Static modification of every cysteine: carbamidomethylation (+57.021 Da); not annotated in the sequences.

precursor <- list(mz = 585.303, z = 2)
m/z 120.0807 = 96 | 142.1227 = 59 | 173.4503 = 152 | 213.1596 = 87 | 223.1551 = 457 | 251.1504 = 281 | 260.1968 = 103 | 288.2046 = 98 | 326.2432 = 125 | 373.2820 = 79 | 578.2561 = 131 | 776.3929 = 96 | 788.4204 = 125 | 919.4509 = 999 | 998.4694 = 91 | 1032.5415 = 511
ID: HLMLEEELR
Confidence: 99%
Other possibilities: none close
Monoisotopic mass: 1168.5910 Da
Explained intensity: 71%
Protein: Desmoplakin (DSP, P15924)
Position in protein: 1717-1725
Organism: Homo sapiens
Peak assignments: 288.2046 y(2) +LR, 788.4204 y(6), 919.4509 y(7) +M, 1032.5415 y(8) +L, 251.1504 b(2) +HL, 223.1551 a(2)

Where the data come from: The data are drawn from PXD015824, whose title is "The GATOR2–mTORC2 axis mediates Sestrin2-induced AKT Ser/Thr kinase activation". Species sampled: Homo sapiens. Experimental condition: strain: HepG2; material: cell lysate; extract: anti-Flag pull-down; time: 24 h after adenovirus. Enzyme: trypsin. The spectra come from Orbitrap Fusion, and fragmentation was by HCD.